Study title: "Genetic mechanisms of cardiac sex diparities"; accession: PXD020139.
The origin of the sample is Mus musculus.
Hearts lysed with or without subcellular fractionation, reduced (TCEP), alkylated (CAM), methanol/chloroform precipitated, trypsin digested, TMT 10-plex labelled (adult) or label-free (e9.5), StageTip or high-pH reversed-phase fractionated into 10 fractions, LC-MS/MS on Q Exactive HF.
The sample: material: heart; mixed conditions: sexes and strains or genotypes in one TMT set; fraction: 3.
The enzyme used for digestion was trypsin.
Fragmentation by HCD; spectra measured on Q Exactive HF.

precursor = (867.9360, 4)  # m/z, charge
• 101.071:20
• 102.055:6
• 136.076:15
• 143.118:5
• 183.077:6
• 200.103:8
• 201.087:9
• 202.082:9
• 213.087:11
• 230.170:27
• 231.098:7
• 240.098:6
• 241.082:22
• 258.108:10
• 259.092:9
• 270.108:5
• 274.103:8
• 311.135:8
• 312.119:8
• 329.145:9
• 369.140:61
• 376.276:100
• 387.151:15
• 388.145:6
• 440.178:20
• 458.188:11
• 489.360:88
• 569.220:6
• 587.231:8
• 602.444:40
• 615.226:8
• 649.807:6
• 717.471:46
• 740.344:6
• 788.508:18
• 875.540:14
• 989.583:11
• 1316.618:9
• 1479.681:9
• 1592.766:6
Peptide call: EEQAEPDGTEDADK[TMT6plex]SAYLMGLNSADLLK[TMT6plex] (0.90)
Matched intensity: 93% | Cleavages seen: 11 of 27 | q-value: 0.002 | Protein match: Myosin-6 (Myh6, Q02566) | Position in protein: 371-398 | Protein's organism: Mus musculus | Order taken from the database: P6-L21
Ions assigned:
376.28	y1
489.36	y2
602.44	y3
717.47	y4
788.51	y5
875.54	y6
989.58	y7
259.09	b2
387.15	b3
458.19	b4
587.23	b5
241.08	b2-H2O
369.14	b3-H2O
440.18	b4-H2O
569.22	b5-H2O
102.06	a1
231.10	a2
183.08	AE-H2O internal
200.10	QA internal
201.09	AE internal
202.08	NS internal
213.09	PD internal
240.10	EQ-H2O internal
258.11	EQ internal
270.11	PDG internal
274.10	DGT internal
311.14	EQA-H2O internal
329.15	EQA internal
388.15	NSAD internal
615.23	PDGTED internal
101.07	immonium Q
136.08	immonium Y
230.17	tag ion